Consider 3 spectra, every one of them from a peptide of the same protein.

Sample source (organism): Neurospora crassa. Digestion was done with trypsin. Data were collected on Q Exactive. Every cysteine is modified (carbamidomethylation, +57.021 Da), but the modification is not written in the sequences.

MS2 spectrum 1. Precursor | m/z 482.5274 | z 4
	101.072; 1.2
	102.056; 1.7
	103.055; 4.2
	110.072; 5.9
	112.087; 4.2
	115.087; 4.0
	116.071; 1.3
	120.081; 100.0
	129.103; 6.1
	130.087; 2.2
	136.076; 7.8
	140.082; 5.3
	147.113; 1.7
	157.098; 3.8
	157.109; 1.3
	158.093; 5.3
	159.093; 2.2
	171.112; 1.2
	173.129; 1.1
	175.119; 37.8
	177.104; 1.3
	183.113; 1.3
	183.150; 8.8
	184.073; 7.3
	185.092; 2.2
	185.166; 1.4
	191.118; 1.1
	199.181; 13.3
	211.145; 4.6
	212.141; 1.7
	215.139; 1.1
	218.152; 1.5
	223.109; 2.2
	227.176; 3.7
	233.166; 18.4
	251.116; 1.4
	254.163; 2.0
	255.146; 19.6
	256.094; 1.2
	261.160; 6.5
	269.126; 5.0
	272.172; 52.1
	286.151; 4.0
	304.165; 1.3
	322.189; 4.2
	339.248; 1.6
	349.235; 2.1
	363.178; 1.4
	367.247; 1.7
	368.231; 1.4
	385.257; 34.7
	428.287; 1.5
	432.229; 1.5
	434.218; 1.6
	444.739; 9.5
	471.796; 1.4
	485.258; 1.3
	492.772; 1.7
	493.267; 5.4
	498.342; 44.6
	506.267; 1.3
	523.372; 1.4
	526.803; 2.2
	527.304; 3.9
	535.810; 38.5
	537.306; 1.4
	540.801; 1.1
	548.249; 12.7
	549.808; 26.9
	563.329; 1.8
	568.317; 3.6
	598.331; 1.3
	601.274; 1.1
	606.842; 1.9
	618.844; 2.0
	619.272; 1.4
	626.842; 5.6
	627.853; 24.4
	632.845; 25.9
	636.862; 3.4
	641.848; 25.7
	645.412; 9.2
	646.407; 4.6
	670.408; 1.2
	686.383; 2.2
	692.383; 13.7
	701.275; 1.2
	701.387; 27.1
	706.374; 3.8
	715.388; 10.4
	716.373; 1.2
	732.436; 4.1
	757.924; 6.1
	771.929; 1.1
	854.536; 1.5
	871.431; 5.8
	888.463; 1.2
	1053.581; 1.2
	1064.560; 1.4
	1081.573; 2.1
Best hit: ERFDAIRPIPSFLLPR
Estimated probability: 99%
Not ruled out: none
Fragment matches: y1 175.119 | y2 272.172 | y3 385.257 | y4 498.342 | y5 645.412 | y6 732.436 | y8²⁺ 471.796 | b2 286.151 | b4 548.249 | b7 888.463 | b7²⁺ 444.739 | b8²⁺ 493.267 | b9²⁺ 549.808 | b10²⁺ 598.331 | b11²⁺ 641.848 | b12²⁺ 715.388 | b13²⁺ 771.929 | y1-H2O 157.109 | y1-NH3 158.093 | y2-H2O 254.163 | y2-NH3 255.146 | y3-H2O 367.247 | y3-NH3 368.231 | y11-NH3²⁺ 646.407 | b2-NH3 269.126 | b5-H2O 601.274 | b7-NH3 871.431 | b9-NH3 1081.573 | b9-H2O²⁺ 540.801 | b11-H2O²⁺ 632.845 | b12-H2O²⁺ 706.374 | a1 102.056 | int PS-CO 157.098 | int PI-CO 183.150 | int PS 185.092 | int LL-CO 199.181 | int PI 211.145 | int LL 227.176 | int FL-CO 233.166 | int FL 261.160 | imm. R-NH3 112.087 | imm. F 120.081

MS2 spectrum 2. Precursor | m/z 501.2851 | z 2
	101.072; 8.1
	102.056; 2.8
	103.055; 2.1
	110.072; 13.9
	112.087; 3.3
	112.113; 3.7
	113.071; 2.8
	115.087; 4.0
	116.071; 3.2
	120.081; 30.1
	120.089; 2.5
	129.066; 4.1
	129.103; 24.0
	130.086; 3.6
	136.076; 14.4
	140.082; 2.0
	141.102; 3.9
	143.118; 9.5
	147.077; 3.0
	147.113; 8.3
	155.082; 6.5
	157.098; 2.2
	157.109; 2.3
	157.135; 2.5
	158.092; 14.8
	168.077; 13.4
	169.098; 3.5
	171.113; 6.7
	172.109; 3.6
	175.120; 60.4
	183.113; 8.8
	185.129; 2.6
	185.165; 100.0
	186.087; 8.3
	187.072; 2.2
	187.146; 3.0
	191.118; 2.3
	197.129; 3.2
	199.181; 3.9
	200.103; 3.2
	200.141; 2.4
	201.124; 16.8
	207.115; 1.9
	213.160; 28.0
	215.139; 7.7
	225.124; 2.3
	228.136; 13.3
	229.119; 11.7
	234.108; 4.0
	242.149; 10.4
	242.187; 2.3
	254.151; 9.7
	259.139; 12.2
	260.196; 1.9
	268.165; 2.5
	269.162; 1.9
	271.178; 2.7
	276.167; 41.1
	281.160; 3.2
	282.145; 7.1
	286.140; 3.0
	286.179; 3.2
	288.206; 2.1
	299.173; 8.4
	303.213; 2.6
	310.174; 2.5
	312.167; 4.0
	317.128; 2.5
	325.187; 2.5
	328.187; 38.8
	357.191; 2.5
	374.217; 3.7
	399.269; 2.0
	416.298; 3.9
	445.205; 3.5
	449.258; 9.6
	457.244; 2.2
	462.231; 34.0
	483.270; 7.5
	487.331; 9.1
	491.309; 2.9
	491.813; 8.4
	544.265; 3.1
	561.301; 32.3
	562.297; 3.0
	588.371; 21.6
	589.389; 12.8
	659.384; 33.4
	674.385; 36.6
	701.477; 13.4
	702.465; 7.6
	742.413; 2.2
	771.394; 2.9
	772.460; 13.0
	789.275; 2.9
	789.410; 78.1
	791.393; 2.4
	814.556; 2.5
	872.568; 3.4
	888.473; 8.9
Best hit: LVDLVGETR
Estimated probability: 99%
Not ruled out: none
Fragment matches: y1 175.120 | y2 276.167 | y4 462.231 | y5 561.301 | y6 674.385 | y7 789.410 | y8 888.473 | b2 213.160 | b3 328.187 | y1-H2O 157.109 | y1-NH3 158.092 | y2-NH3 259.139 | y4-NH3 445.205 | y7-H2O 771.394 | b3-H2O 310.174 | a2 185.165 | int VG-CO 129.103 | int VG 157.098 | int GE 187.072 | int DL-CO 201.124 | int DL 229.119 | int VGE 286.140 | imm. E 102.056 | imm. R-NH3 112.087

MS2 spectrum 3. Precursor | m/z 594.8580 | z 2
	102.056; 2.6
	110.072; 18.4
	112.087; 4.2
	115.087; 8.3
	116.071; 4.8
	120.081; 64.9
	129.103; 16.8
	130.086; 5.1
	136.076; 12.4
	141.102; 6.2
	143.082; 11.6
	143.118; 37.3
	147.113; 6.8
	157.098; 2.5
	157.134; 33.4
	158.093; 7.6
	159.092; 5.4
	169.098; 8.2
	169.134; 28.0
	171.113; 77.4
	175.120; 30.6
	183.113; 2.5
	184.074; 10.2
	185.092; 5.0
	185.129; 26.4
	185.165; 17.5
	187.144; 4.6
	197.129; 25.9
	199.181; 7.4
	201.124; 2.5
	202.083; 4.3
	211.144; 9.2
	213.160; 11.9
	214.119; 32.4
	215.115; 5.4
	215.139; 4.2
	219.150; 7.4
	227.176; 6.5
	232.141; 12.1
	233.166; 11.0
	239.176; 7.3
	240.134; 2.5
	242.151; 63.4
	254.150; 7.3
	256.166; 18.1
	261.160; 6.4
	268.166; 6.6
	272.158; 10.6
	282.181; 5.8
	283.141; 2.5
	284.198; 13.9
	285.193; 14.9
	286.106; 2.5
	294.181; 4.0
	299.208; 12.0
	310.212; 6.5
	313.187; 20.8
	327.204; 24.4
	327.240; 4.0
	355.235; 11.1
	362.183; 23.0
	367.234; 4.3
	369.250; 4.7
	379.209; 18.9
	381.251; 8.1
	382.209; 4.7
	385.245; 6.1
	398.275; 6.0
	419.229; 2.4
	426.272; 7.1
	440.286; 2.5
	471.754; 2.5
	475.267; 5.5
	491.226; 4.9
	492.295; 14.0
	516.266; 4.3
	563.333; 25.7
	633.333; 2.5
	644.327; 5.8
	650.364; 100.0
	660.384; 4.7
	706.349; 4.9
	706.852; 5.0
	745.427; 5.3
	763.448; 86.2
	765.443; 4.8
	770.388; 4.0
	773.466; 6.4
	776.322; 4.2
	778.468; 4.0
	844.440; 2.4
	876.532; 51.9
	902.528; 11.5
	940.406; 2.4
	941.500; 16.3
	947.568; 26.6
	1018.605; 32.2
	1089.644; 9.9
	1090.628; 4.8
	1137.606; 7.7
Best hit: VAAALLSAIFGR
Estimated probability: 99%
Not ruled out: none
Fragment matches: y1 175.120 | y2 232.141 | y3 379.209 | y4 492.295 | y5 563.333 | y6 650.364 | y7 763.448 | y8 876.532 | y9 947.568 | y10 1018.605 | y11 1089.644 | b2 171.113 | b3 242.151 | b4 313.187 | b5 426.272 | y1-NH3 158.093 | y2-NH3 215.115 | y3-NH3 362.183 | y4-NH3 475.267 | y6-NH3 633.333 | a2 143.118 | a4 285.193 | a5 398.275 | int AA-CO 115.087 | int AA 143.082 | int AL-CO 157.134 | int LS-H2O 183.113 | int AL 185.129 | int LL-CO 199.181 | int LS 201.124 | int AAA 214.119 | int LL 227.176 | int IF-CO 233.166 | int AAL 256.166 | int IF 261.160 | int AAAL 327.204 | int AALL 369.250 | int ALLS 385.245 | int SAIF 419.229 | imm. R-NH3 112.087 | imm. F 120.081

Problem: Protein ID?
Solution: Glycogen debranching enzyme (NCU00743, Q7SED5).